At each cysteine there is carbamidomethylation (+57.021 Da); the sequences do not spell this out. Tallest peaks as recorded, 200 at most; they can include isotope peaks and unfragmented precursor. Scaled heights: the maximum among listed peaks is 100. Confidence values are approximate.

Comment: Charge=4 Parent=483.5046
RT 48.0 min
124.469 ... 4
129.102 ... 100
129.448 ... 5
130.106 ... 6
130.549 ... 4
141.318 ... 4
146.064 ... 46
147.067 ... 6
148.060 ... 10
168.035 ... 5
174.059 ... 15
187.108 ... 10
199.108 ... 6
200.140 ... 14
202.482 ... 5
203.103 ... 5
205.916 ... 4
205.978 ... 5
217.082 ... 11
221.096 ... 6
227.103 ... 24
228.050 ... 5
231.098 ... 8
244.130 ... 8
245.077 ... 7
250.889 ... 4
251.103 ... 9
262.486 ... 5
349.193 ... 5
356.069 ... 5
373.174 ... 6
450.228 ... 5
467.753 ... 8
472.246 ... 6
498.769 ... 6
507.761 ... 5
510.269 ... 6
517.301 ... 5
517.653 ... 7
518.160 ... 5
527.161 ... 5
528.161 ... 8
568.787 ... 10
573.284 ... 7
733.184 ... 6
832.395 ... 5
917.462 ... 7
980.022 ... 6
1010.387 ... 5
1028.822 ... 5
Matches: {"DEKTESKVPEVATEAKVA": "90%"}
Mods: none; Formula: C82H139N21O32; Monoisotopic mass: 1929.9895 Da; Backbone bonds with an ion: 5 of 17; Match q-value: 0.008; Organism: Trichoplusia ni; Order not fixed by the main ion series: D1-E2, T4-V8, E10-T13, E14-A18
Identified fragments: a_2 217.08, b_2 245.08, b_8 917.46, b_13+++ 472.25, y_10-H2O++ 498.77, b_3 373.17, b_8-H2O++ 450.23, y_5 517.30, b_9++ 507.76

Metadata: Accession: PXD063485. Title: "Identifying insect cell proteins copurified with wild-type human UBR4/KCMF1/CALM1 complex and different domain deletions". The specimen is from Trichoplusia ni. Digestion protease: Asp-N. Instrument = Orbitrap Exploris 480; fragmentation = HCD.